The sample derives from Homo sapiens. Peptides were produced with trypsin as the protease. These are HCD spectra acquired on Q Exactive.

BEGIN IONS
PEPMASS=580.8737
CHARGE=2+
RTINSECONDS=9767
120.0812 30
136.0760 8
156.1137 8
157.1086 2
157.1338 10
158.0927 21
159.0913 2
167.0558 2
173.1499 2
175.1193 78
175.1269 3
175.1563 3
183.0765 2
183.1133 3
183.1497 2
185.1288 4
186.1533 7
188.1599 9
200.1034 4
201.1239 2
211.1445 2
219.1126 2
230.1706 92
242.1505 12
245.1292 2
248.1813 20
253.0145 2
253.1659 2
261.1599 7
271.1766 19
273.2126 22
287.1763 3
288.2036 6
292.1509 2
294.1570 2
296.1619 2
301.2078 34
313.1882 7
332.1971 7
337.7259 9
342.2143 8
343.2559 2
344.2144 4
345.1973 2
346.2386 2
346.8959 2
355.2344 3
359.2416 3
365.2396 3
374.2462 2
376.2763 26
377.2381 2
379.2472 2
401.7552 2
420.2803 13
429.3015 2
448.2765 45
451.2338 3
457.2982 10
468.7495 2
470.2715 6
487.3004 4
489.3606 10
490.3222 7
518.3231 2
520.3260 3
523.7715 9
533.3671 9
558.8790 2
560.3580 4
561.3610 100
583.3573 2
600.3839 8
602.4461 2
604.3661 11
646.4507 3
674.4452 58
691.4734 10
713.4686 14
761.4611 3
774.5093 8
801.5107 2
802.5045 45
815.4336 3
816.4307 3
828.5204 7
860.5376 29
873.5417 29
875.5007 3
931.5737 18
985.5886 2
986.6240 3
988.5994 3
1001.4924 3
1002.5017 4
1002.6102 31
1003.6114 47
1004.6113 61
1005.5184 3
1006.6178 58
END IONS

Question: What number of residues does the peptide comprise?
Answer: The peptide is 8 residues long.

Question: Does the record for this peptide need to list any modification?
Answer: Yes. Modification entry: a TMT 6/10/11-plex tag on the N-terminus.

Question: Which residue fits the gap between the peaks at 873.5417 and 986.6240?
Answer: The separation is 113.0823, consistent with leucine or isoleucine (L/I) at residue mass 113.0841.

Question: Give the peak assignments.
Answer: 120.0812 imm F, 157.1086 y1-H2O+, 157.1338 int(AL-CO), 158.0927 y1-NH3+, 175.1193 y1+, 185.1288 int(AL), 200.1034 int(QA), 230.1706 whole tag, 242.1505 int(LQ), 261.1599 int(FL), 271.1766 y2-NH3+, 273.2126 a1+, 288.2036 y2+, 301.2078 b1+, 313.1882 int(LQA), 342.2143 y3-NH3+, 355.2344 int(LLQ), 359.2416 y3+, 374.2462 int(FLL), 420.2803 a2+, 448.2765 b2+, 470.2715 y4-NH3+, 487.3004 y4+, 533.3671 a3+, 561.3610 b3+, 583.3573 y5-NH3+, 600.3839 y5+, 646.4507 a4+, 674.4452 b4+, 713.4686 y6+, 774.5093 a5+, 802.5045 b5+, 860.5376 y7+, 873.5417 b6+, 986.6240 b7+

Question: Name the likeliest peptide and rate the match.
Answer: (+229.16)-AFLLQALR
Chance of being right: 0.99

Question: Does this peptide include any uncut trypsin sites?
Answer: Count: 0.

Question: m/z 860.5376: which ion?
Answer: Assignment for m/z 860.5376: y7+, i.e. the last 7 residues (FLLQALR), charge 1+.